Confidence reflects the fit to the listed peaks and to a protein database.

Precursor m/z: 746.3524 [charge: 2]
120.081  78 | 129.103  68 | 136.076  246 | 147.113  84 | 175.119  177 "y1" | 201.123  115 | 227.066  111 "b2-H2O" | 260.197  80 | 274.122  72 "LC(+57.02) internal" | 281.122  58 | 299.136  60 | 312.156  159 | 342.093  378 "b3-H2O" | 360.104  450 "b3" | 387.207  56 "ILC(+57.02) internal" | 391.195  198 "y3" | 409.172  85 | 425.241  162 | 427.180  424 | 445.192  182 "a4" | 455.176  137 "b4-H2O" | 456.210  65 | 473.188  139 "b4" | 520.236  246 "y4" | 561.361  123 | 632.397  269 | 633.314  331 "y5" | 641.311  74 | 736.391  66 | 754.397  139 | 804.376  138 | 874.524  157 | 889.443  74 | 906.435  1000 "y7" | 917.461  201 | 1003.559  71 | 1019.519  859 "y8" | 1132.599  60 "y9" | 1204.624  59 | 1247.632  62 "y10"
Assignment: EDDILC(+57.02)LLESER 99%
Modified residues: carbamidomethylation on C6 | Elemental formula: C61H102N16O25S | Calculated mass: 1490.6923 Da | Precursor error: -1.4 ppm | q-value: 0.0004 | Order not fixed by the main ion series: E1-D2, C6-L7, S10-E11

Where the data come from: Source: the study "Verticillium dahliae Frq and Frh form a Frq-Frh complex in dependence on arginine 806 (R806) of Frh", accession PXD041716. The sample analysed here came from Verticillium dahliae JR2. Conditions of this sample: strain: JR2; material: mycelium; medium: simulated xylem medium; time: 2 days; extract: GFP pull-down eluate. The digestion used trypsin. MS instrument: Q Exactive HF. Note that fragments of known charge are reported as if singly charged.